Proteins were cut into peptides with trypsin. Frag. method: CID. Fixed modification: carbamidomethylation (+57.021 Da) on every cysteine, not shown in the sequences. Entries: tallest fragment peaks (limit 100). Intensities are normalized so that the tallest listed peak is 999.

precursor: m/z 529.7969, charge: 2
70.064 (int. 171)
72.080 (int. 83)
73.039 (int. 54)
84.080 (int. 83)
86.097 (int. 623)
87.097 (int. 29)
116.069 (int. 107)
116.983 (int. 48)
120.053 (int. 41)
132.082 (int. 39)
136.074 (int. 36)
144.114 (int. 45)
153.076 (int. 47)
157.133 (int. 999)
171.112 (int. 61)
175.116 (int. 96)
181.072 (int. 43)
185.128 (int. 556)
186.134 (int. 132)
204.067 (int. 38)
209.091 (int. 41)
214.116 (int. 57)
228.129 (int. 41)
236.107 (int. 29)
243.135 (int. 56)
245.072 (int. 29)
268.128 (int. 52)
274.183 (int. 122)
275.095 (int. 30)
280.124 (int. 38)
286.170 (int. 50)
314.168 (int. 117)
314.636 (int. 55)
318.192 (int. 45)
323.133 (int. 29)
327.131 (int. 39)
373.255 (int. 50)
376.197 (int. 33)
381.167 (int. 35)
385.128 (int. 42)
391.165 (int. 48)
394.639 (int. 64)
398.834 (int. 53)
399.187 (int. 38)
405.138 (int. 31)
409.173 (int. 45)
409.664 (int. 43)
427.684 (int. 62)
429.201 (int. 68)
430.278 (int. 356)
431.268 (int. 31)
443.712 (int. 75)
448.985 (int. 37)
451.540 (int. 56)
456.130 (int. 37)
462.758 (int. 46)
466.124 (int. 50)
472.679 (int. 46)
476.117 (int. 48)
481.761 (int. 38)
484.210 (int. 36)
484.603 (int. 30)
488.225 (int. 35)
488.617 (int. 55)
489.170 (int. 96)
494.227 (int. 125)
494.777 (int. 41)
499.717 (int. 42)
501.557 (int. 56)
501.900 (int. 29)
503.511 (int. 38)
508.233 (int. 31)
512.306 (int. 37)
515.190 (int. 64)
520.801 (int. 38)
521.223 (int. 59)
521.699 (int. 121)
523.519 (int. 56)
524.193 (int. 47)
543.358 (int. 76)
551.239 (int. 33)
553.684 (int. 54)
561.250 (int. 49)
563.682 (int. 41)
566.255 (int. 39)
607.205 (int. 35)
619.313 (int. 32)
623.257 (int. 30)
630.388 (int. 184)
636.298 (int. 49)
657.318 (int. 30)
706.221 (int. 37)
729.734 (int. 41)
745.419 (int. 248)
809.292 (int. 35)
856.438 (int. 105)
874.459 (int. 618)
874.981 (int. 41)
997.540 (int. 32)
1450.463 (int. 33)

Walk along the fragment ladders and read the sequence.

A neutral mass of 1057.579 Da follows from the precursor at m/z 529.7969 with charge 2+.

For the y series, read from the C-terminus and start from water plus a proton (19.018):
y1 175.116: +156.098 = R
y2 274.183: +99.067 = V
y3 373.255: +99.072 = V
y4 430.278: +57.023 = G
y5 543.358: +113.080 = L/I
y6 630.388: +87.030 = S
y7 745.419: +115.031 = D
y8 874.459: +129.040 = E
Spacing between the final y ion and MH+: 184.13 = possibly A + L/I (order not shown)

Take a proton (1.007) as the start and read the b series from the N-terminus:
b2 185.128: +184.121 = possibly A + L/I (order not shown)
b3 314.168: +129.040 = E
b4 429.201: +115.033 = D

Reading, N- to C-terminus: <184.121>EDSLGVVR (unresolved stretches are given as masses). L = Leu or Ile.

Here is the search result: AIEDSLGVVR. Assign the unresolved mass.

184.121: AI, 184.121 by calculation
The whole peptide comes to 1057.577 Da, against 1057.579 measured.

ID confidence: 0.99
Labelled peaks:
immonium V 72.080
immonium L/I 86.097
a2 157.133
internal LG 171.112
y1 175.116
b2 185.128
internal IE 243.135
y2 274.183
a3 286.170
b3 314.168
y3 373.255
b4 429.201
y4 430.278
precursor-H2O++ 520.801
y5 543.358
y6 630.388
y7 745.419
y8-H2O 856.438
y8 874.459